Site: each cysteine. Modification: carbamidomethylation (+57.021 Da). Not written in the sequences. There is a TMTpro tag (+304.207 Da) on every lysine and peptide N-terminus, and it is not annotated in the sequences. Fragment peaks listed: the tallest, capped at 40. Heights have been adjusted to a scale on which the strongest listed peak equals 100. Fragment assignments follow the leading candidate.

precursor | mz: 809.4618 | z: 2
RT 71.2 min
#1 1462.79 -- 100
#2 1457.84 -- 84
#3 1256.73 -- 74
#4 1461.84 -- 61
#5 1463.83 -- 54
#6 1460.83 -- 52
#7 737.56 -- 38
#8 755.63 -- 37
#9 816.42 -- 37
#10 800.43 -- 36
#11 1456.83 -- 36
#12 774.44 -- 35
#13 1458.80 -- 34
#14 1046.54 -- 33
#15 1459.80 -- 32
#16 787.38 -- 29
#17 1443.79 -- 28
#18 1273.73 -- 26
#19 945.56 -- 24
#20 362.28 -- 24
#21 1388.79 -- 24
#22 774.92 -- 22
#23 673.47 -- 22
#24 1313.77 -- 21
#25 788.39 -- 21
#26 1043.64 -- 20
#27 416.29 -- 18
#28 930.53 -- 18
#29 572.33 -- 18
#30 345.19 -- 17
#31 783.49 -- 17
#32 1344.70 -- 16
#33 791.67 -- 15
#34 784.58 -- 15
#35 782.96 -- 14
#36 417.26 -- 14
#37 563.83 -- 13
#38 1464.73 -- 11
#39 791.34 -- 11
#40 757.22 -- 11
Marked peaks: y12 1256.73 | y8 816.42 | p-18^2 800.43 | y10 1046.54 | b12 1443.79 | b10 1273.73 | y9 945.56 | b1 362.28 | b4 673.47 | b8 1043.64 | b7 930.53 | b3 572.33 | y3 345.19 | b11 1344.70
Candidates:
1) GPLTEGALTEAVR: 0.99
PTMs: only the fixed ones; Chemical formula: C64[13C]7H121N17[15N]2O23; Calculated monoisotopic mass: 1616.9058 Da; Precursor error: +2.0 ppm; Share of listed intensity explained: 32%; Bond coverage: 9 of 12; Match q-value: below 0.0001; Source protein: Siderophore biosynthesis non-ribosomal peptide synthetase modules (KY5_3423, A0A291Q9R1); Taxon: Streptomyces formicae; Measured neutral mass: 1616.909 Da; Residues whose order the peaks leave open: P2-L3, G6-A7, T9-E10

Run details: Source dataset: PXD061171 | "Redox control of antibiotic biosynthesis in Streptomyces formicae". The sample material stems from Streptomyces formicae. Proteins were cut into peptides with trypsin. Note that the data were acquired on Orbitrap Eclipse with CID fragmentation. Fragment tolerance: 0.5 m/z.